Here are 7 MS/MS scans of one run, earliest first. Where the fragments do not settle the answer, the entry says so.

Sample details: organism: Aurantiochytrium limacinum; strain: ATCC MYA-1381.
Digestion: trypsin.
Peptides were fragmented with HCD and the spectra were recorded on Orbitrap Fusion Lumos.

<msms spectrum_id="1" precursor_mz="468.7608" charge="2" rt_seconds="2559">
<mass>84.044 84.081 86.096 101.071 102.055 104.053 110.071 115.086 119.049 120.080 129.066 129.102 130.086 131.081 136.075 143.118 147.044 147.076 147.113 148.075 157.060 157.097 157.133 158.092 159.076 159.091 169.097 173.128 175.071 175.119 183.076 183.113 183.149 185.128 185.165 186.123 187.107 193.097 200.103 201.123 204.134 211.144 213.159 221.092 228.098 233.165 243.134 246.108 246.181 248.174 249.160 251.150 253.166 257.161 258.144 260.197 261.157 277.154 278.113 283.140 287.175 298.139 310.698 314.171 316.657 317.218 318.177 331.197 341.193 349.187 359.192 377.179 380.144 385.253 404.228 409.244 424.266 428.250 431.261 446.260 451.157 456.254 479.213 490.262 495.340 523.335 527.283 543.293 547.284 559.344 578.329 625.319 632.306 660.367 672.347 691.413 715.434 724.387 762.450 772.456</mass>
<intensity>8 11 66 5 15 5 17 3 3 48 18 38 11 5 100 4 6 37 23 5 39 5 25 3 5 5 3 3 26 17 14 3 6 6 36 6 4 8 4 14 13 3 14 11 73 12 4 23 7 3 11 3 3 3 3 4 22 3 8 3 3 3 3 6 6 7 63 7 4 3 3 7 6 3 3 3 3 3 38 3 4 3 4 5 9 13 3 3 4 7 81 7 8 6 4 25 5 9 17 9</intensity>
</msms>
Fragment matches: 84.044 [imm. E-H2O]; 84.081 [imm. K-NH3]; 86.096 [imm. L/I]; 102.055 [imm. E]; 129.102 [y1-H2O]; 130.086 [y1-NH3]; 136.075 [imm. Y]; 147.113 [y1]; 193.097 [a2]; 221.092 [b2]; 246.181 [y2]; 278.113 [b3]; 314.171 [internal LEA]; 317.218 [y3]; 349.187 [a4]; 377.179 [b4]; 428.250 [y4-H2O]; 446.260 [y4]; 490.262 [b5]; 559.344 [y5]; 715.434 [y7]; 772.456 [y8]
Sequence: YGGVLEAVK via the M+1 peak [0.90]
Share of listed intensity explained: 28%; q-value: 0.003

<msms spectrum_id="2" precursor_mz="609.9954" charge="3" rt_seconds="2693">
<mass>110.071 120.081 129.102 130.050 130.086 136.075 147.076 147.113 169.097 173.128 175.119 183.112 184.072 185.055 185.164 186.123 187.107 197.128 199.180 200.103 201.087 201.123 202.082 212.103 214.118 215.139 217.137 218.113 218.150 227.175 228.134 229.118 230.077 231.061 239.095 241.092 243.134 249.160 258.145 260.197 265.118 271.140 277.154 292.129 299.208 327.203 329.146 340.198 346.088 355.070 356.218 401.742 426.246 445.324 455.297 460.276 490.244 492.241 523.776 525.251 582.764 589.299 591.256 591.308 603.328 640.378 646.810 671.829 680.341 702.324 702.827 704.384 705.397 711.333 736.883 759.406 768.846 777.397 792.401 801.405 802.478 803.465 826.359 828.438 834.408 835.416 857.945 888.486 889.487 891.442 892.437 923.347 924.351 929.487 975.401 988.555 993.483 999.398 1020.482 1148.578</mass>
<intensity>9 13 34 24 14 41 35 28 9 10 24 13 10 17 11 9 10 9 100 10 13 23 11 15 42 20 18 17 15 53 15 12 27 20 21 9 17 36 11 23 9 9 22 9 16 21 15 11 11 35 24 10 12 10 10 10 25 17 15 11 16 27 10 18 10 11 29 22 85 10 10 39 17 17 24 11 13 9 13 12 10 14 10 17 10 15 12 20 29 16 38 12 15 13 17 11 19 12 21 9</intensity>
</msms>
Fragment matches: no ion series assigned
Sequence: unknown

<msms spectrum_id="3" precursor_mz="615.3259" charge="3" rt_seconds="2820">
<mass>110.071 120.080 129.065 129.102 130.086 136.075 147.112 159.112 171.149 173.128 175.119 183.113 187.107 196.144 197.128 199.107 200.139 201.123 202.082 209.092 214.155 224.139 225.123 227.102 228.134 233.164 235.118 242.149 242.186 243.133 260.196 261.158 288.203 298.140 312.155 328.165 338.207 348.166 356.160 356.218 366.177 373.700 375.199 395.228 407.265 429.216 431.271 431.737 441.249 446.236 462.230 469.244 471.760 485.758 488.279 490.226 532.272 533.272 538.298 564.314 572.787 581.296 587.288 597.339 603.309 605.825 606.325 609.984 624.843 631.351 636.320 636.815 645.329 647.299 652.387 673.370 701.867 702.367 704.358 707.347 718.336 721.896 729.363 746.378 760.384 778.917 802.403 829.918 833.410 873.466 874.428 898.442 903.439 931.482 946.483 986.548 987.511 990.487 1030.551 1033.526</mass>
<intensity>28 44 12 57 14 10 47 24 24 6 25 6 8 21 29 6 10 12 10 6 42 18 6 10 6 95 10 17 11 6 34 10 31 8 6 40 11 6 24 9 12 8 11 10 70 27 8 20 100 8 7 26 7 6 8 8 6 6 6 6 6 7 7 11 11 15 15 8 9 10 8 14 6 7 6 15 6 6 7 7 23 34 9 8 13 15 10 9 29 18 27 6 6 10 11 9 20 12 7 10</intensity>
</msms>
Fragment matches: 110.071 [imm. H]; 120.080 [imm. F]; 175.119 [y1]; 183.113 [b2-NH3]; 200.139 [b2]; 288.203 [y2]; 429.216 [b8²⁺]; 485.758 [b9²⁺]; 532.272 [y4]; 533.272 [y4 13C]; 647.299 [y5]; 729.363 [b7]; 760.384 [y6]; 873.466 [y7]; 986.548 [y8]
Sequence: KAFSASHQIIIDEDLR via the M+1 peak [0.90]
Share of listed intensity explained: 15%; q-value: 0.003

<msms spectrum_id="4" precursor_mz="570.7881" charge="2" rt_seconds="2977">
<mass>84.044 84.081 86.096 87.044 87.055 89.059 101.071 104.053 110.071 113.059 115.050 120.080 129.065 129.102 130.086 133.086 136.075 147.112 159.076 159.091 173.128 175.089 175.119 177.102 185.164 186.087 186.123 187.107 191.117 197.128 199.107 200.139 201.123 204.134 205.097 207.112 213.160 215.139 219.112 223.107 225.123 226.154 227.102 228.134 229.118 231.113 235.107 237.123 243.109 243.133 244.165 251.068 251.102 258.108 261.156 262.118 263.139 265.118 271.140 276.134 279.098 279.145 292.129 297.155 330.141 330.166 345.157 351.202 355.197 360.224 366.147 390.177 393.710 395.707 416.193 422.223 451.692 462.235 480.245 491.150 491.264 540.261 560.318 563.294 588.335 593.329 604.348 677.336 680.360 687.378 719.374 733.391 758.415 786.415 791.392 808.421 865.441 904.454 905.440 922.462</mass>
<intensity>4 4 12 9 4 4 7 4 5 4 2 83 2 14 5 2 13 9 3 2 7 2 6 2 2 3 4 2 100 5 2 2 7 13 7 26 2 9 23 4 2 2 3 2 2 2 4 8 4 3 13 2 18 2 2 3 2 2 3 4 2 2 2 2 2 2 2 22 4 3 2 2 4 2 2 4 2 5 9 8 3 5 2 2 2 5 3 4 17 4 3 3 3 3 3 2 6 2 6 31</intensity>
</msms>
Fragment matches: no ion series assigned
Sequence: unidentified

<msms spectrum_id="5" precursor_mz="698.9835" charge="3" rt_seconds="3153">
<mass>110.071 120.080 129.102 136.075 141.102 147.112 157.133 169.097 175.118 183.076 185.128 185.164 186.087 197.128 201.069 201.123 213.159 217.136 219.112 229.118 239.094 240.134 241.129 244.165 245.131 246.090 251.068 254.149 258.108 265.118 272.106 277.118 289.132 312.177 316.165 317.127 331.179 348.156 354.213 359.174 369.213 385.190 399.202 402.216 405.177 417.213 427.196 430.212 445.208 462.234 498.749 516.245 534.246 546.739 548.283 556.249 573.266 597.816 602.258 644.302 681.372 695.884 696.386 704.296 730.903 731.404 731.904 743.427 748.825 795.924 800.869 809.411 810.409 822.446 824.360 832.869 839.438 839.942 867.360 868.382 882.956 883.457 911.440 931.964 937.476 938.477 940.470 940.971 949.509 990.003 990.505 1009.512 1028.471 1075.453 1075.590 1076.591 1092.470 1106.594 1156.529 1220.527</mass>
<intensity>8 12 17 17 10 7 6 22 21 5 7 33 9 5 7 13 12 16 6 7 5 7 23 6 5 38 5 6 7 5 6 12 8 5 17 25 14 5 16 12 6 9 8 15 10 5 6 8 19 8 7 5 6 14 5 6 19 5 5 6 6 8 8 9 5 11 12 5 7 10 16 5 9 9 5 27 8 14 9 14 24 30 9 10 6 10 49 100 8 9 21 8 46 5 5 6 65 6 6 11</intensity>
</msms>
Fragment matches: 110.071 [imm. H]; 120.080 [imm. F]; 136.075 [imm. Y]; 175.118 [y1]; 240.134 [internal APA]; 246.090 [b3]; 312.177 [y2]; 316.165 [internal PAF]; 331.179 [a4]; 348.156 [internal AFE]; 359.174 [b4]; 402.216 [a5]; 405.177 [internal FEQ]; 430.212 [b5]; 445.208 [internal PAFE]; 546.739 [y8²⁺]; 573.266 [internal PAFEQ]; 602.258 [y9-NH3²⁺]; 704.296 [y5]; 748.825 [y11²⁺]; 800.869 [y13-CH4SO²⁺]; 824.360 [y13-NH3²⁺]; 832.869 [y13²⁺]; 867.360 [y6]; 868.382 [y14²⁺]; 1028.471 [y8-CH4SO]; 1092.470 [y8]; 1156.529 [y9-CH4SO]; 1220.527 [y9]
Sequence: GGMIAPAFEQPQYNM[+15.9949]MHR via the M+1 peak [0.55]; else GGMIAPAFEQPQYNMM[+15.9949]HR via the M+1 peak [0.45]
These differ only in where the modification sits.

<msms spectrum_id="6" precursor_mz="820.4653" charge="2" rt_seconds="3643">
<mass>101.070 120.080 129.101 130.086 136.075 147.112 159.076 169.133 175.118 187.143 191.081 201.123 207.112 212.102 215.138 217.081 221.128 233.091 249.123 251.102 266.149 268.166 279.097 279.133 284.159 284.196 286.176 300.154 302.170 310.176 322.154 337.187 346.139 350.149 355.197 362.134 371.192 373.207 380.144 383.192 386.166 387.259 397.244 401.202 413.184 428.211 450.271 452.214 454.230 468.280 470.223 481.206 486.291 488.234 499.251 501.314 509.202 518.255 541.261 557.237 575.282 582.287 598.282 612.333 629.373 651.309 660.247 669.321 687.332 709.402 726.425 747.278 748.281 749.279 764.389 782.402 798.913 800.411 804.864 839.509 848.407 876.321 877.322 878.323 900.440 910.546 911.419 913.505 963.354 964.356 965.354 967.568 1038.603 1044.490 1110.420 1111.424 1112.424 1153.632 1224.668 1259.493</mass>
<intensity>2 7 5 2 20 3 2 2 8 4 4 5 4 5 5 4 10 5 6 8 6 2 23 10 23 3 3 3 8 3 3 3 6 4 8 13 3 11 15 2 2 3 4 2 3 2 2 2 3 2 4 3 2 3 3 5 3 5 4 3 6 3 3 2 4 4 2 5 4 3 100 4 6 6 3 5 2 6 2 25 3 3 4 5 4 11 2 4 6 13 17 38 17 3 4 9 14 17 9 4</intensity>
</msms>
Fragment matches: 175.118 [y1]; 187.143 [internal TL-CO]; 201.123 [b2]; 215.138 [internal TL]; 268.166 [internal LPG]; 284.159 [b3-H2O]; 286.176 [internal TLA]; 300.154 [internal LAD]; 302.170 [b3]; 371.192 [internal LADA]; 373.207 [internal STLA]; 397.244 [b4-H2O]; 401.202 [internal TLAD]; 468.280 [b5-H2O]; 486.291 [b5]; 501.314 [y5]; 629.373 [y7]; 709.402 [y8-NH3]; 726.425 [y8]; 782.402 [b9-H2O]; 800.411 [b9]; 839.509 [y9]; 910.546 [y10]; 913.505 [b10]; 967.568 [y11]; 1038.603 [y12]; 1153.632 [y13]; 1224.668 [y14]
Sequence: ISTLADAGALPGAGGLVR via the M+1 peak [0.99]
Share of listed intensity explained: 47%; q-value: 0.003

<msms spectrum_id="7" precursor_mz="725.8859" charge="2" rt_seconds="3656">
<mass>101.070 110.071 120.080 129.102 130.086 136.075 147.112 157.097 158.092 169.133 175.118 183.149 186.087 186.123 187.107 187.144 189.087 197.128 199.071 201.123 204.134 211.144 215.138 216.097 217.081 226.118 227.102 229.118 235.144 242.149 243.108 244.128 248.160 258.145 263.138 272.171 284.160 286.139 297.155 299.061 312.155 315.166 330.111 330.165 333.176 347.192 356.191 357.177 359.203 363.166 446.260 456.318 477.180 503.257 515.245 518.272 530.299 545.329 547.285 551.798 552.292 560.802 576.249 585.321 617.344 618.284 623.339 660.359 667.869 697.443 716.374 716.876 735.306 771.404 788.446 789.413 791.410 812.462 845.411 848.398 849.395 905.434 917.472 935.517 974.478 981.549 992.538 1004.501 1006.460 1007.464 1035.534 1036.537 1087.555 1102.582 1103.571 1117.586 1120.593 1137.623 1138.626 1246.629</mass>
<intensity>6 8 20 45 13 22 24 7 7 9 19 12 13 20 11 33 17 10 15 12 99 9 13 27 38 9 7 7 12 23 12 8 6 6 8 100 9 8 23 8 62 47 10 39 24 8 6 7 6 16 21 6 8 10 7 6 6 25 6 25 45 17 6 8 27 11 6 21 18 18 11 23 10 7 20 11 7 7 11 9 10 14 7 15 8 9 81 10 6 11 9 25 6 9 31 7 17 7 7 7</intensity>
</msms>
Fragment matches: 101.070 [imm. Q]; 120.080 [imm. F]; 129.102 [y1-H2O]; 130.086 [y1-NH3]; 147.112 [y1]; 158.092 [internal QG-CO]; 186.087 [internal QG]; 186.123 [y2-H2O]; 187.107 [y2-NH3]; 187.144 [internal TI-CO]; 189.087 [a2]; 197.128 [internal TI-H2O]; 199.071 [b2-H2O]; 204.134 [y2]; 215.138 [internal TI]; 217.081 [b2]; 242.149 [internal IQ]; 244.128 [internal KD]; 312.155 [b3-H2O]; 315.166 [y3-H2O]; 330.165 [b3]; 333.176 [y3]; 446.260 [y4]; 515.245 [b5]; 545.329 [y5]; 551.798 [y10-H2O²⁺]; 552.292 [y10-NH3²⁺]; 560.802 [y10²⁺]; 617.344 [y11²⁺]; 660.359 [y6]; 667.869 [y12²⁺]; 716.374 [prec-H2O²⁺]; 716.876 [prec-H2O²⁺ 13C]; 788.446 [y7]; 905.434 [b8]; 935.517 [y8]; 992.538 [y9]; 1004.501 [b9]; 1102.582 [y10-H2O]; 1103.571 [y10-NH3]; 1117.586 [b10]; 1120.593 [y10]; 1246.629 [b11]
Sequence: DTIQGFKDVLEGK via the M+1 peak [0.99]
Share of listed intensity explained: 61%; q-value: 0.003